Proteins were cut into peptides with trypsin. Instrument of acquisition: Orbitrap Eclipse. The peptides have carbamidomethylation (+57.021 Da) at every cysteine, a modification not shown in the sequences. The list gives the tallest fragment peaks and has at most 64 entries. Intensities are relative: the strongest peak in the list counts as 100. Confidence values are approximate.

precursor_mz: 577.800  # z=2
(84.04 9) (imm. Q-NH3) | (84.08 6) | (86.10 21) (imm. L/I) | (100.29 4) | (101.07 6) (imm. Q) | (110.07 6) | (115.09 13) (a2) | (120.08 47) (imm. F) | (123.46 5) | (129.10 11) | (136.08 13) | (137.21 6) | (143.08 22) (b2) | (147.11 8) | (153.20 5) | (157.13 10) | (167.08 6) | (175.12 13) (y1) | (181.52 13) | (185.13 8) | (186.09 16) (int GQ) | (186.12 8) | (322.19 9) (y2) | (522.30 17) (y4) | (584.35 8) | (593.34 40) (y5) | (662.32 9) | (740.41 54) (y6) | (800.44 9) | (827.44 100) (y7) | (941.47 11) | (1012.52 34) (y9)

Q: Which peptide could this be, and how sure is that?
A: AAGQSFASLFR
Chance of being right: 99%
Alternatives: none

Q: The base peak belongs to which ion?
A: m/z 827.44 is labelled y7, which refers to the last 7 residues (SFASLFR), charge 1+.

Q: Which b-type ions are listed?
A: b2.